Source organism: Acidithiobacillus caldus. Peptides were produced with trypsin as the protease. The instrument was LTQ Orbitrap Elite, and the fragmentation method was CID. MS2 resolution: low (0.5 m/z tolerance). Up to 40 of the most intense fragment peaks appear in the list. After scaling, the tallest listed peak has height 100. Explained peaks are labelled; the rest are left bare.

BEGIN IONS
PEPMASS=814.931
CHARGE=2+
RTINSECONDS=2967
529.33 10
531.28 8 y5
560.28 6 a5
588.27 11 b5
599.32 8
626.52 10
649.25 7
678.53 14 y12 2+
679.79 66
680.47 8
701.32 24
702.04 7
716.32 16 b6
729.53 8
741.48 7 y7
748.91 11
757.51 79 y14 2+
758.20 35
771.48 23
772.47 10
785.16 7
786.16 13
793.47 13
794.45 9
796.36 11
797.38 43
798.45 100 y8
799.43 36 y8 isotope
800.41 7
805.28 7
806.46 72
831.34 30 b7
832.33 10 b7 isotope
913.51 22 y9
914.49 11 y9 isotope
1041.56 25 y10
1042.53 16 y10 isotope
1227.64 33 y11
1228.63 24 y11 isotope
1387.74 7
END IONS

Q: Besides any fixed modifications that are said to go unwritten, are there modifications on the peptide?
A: None to report.

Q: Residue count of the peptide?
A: Peptide length = 15 residues.

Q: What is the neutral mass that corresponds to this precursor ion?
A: (m/z − 1.00728) × 2 = 1627.847 Da.

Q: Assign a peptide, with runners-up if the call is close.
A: DGTKWQDGPLTLAAR, 99%

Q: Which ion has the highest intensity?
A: Peak m/z 798.45 -> y8: the last 8 residues (GPLTLAAR), charge 1+.

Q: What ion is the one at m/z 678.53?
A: m/z 678.53 represents y12 2+, namely the last 12 residues (KWQDGPLTLAAR), charge 2+.